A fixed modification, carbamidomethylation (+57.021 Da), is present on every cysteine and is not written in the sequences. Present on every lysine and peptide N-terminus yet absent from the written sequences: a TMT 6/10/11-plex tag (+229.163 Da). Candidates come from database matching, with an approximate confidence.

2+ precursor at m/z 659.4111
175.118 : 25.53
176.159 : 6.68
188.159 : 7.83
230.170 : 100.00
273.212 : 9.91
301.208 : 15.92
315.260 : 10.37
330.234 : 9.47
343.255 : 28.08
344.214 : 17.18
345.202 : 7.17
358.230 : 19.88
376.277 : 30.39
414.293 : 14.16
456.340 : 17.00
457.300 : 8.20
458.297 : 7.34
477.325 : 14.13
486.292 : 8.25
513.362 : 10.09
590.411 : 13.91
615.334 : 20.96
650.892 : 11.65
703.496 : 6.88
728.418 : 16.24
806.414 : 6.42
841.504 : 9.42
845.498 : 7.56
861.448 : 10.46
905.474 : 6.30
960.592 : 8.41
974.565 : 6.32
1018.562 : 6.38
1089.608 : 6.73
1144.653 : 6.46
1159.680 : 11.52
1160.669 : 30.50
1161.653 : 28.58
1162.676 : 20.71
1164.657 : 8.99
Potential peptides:
* QQEILTK, probability 90%
* QQELLTK, probability 5%
The I/L forms fit the peaks equally well.
Mods: only the fixed ones
Calculated mass: 1316.8069 Da
Precursor mass error: +0.5 ppm
Backbone bonds with an ion: 6 of 6
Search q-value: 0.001
Neutral mass: 1316.808 Da
Stretches of unproven order: none
Peak identities for the first candidate:
175.118 : 25.53 n/a
176.159 : 6.68 n/a
188.159 : 7.83 n/a
230.170 : 100.00 whole tag
273.212 : 9.91 n/a
301.208 : 15.92 n/a
315.260 : 10.37 n/a
330.234 : 9.47 a1
343.255 : 28.08 n/a
344.214 : 17.18 n/a
345.202 : 7.17 n/a
358.230 : 19.88 b1
376.277 : 30.39 y1
414.293 : 14.16 n/a
456.340 : 17.00 n/a
457.300 : 8.20 n/a
458.297 : 7.34 a2
477.325 : 14.13 y2
486.292 : 8.25 b2
513.362 : 10.09 n/a
590.411 : 13.91 y3
615.334 : 20.96 b3
650.892 : 11.65 n/a
703.496 : 6.88 y4
728.418 : 16.24 b4
806.414 : 6.42 n/a
841.504 : 9.42 b5
845.498 : 7.56 n/a
861.448 : 10.46 n/a
905.474 : 6.30 n/a
960.592 : 8.41 y6
974.565 : 6.32 n/a
1018.562 : 6.38 n/a
1089.608 : 6.73 n/a
1144.653 : 6.46 n/a
1159.680 : 11.52 n/a
1160.669 : 30.50 n/a
1161.653 : 28.58 n/a
1162.676 : 20.71 n/a
1164.657 : 8.99 n/a
Probable co-eluting peptide: AIVSSGTLADR (2+, m/z 659.88): y1 175.118, b2 414.293, b3 513.362, b7 845.498, y9 905.474, y10 1018.562, b10 1144.653

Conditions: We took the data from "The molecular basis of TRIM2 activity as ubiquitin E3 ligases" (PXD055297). Organisms in this study: Homo sapiens and Mus musculus. Experimental condition: method: TMT isobaric labelling, high pH reversed-phase fractionation, nanoLC-MS/MS DDA; fraction: fraction 11. Proteins were cut into peptides with trypsin. Acquired with HCD fragmentation.